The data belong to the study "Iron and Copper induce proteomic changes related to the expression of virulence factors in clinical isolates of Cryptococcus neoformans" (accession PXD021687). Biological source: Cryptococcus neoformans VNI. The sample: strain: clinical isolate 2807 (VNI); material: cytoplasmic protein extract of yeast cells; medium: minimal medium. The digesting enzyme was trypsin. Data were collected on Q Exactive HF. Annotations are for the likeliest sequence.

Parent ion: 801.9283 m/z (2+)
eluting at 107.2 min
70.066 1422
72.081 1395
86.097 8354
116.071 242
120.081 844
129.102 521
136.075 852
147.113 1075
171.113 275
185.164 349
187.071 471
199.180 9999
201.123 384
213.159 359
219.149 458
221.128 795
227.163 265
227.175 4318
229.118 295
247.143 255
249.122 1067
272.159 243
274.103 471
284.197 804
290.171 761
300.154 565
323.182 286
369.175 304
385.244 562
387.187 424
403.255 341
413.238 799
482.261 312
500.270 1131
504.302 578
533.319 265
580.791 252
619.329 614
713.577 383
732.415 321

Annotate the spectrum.
147.11 is y1 | 290.17 is y2 | 403.26 is y3 | 504.30 is y4 | 619.33 is y5 | 732.42 is y6 | 227.18 is b2 | 284.20 is b3 | 413.24 is b4 | 500.27 is b5 | 129.10 is y1-H2O | 272.16 is y2-H2O | 385.24 is y3-H2O | 482.26 is b5-H2O | 199.18 is a2 | 171.11 is int. IG | 187.07 is int. GE | 201.12 is int. SL | 229.12 is int. LD | 274.10 is int. GES | 300.15 is int. IGE | 387.19 is int. IGES | 86.10 is imm(L/I)

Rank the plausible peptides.
1. IIGESLEELDTIE[Methyl]K - 0.90

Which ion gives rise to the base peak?
What appears at m/z 199.180 is a2, namely the first 2 residues (II), charge 1+, minus CO.

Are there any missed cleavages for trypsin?
None were missed.